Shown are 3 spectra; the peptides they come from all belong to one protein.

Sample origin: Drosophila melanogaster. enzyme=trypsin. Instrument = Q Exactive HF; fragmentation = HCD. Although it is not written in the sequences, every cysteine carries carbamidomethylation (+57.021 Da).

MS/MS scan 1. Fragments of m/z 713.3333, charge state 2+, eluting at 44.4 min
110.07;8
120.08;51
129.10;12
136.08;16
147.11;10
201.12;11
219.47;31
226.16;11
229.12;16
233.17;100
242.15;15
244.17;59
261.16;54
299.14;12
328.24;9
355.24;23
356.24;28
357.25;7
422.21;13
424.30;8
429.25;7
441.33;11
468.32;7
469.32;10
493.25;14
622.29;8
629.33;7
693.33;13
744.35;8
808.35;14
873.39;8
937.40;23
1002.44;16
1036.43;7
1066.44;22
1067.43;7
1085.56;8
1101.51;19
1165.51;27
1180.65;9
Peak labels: y1 at 147.11; y3 at 422.21; y4 at 493.25; y5 at 622.29; y6 at 693.33; y7 at 808.35; y8 at 937.40; y9 at 1066.44; y10 at 1165.51; b2 at 261.16; y1-H2O at 129.10; y4-CH4SO at 429.25; y6-CH4SO at 629.33; y7-CH4SO at 744.35; y8-CH4SO at 873.39; y9-CH4SO at 1002.44; y10-CH4SO at 1101.51; a2 at 233.17; int(VE-CO) at 201.12; int(VE) at 229.12; imm. F at 120.08
Proposed sequence: FIVEEDAEAM[Oxidation]QK
Chance of being right: 99%
Also possible: none close

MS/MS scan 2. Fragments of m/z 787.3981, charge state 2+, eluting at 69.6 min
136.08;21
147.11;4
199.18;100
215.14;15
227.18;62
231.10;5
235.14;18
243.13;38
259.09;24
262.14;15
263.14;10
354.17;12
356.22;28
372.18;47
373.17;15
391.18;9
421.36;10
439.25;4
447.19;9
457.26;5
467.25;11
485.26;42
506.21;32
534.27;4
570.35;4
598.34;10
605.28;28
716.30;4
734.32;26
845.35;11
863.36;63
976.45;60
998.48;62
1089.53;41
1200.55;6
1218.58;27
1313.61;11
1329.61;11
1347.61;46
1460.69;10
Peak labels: y1 at 147.11; y2 at 262.14; y3 at 391.18; y4 at 506.21; y5 at 605.28; y6 at 734.32; y7 at 863.36; y8 at 976.45; y9 at 1089.53; y10 at 1218.58; y11 at 1347.61; y12 at 1460.69; b2 at 227.18; b3 at 356.22; b4 at 485.26; b5 at 598.34; y3-H2O at 373.17; y6-H2O at 716.30; y7-H2O at 845.35; y10-H2O at 1200.55; y11-H2O at 1329.61; b4-H2O at 467.25; a2 at 199.18; a4 at 457.26; a5 at 570.35; int(LE-CO) at 215.14; int(EE-CO) at 231.10; int(LE) at 243.13; int(EE) at 259.09; int(LEE-H2O) at 354.17; int(LEE) at 372.18
Proposed sequence: ILEELIEEVDEDK
Chance of being right: 99%
Also possible: none close

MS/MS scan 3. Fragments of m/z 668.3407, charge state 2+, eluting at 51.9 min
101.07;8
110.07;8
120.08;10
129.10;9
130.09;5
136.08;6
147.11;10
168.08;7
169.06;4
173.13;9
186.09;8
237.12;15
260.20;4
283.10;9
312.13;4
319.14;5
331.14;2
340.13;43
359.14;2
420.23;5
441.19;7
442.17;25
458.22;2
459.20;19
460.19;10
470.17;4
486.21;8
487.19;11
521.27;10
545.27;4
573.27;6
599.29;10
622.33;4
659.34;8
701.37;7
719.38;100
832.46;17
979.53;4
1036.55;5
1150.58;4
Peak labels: y1 at 147.11; y2 at 260.20; y3 at 420.23; y4 at 521.27; y5 at 622.33; y6 at 719.38; y7 at 832.46; y8 at 979.53; y9 at 1036.55; y10 at 1150.58; b2 at 186.09; y1-H2O at 129.10; y1-NH3 at 130.09; y6-H2O at 701.37; b2-H2O at 168.08; b2-NH3 at 169.06; b3-NH3 at 283.10; b4-NH3 at 340.13; b5-H2O at 486.21; b5-NH3 at 487.19; b6-H2O at 599.29; a1 at 101.07; parent-H2O^2+ at 659.34; int(NGF) at 319.14; int(PTTCL) at 573.27; imm. F at 120.08
Proposed sequence: QGNGFIPTTCLK
Chance of being right: 99%
Also possible: none close

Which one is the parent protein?
Troponin C, isoform 3 (TpnC73F, P47949).

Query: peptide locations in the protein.
ILEELIEEVDEDK (51-63), FIVEEDAEAMQK (79-90), QGNGFIPTTCLK (102-113).

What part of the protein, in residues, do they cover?
covered=37; length=155 residues; coverage=24%